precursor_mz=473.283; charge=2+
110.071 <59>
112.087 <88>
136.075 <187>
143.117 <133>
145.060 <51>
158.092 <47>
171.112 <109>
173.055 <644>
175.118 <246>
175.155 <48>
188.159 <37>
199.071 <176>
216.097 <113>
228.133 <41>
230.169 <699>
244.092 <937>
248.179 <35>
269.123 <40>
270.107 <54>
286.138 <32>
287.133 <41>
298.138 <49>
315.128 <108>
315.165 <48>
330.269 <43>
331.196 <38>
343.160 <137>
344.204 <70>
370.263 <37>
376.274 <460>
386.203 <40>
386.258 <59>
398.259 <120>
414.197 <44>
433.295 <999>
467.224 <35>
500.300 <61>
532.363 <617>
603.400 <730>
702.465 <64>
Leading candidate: DGAVAVGK[TMT6plex]
How sure: almost certain, 99%
Also possible: nothing close
Monoisotopic mass: 944.5494 Da
Intensity explained: 77%
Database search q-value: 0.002
From protein: Uncharacterized protein (CHLRE_14g632350v5, A0A2K3CYS9)
Position in protein: 84-91
Taxon: Chlamydomonas reinhardtii
Observed mass: 944.551 Da
Order not shown by the fragments: D1-G2
Matched peaks:
110.071 <59> n/a
112.087 <88> n/a
136.075 <187> n/a
143.117 <133> int(AV-CO)
145.060 <51> a2
158.092 <47> n/a
171.112 <109> int(AV)
173.055 <644> b2
175.118 <246> n/a
175.155 <48> n/a
188.159 <37> n/a
199.071 <176> n/a
216.097 <113> a3
228.133 <41> int(GAV)
230.169 <699> cleaved tag
244.092 <937> b3
248.179 <35> n/a
269.123 <40> n/a
270.107 <54> n/a
286.138 <32> n/a
287.133 <41> n/a
298.138 <49> n/a
315.128 <108> n/a
315.165 <48> a4
330.269 <43> n/a
331.196 <38> n/a
343.160 <137> b4
344.204 <70> n/a
370.263 <37> n/a
376.274 <460> y1
386.203 <40> a5
386.258 <59> n/a
398.259 <120> n/a
414.197 <44> b5
433.295 <999> y2
467.224 <35> n/a
500.300 <61> n/a
532.363 <617> y3
603.400 <730> y4
702.465 <64> y5

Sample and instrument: Taxon: Chlamydomonas reinhardtii. Sample conditions: method: TMT 6-plex, Q Exactive Plus. Enzymatic digestion was performed using trypsin. The experiment used HCD for fragmentation.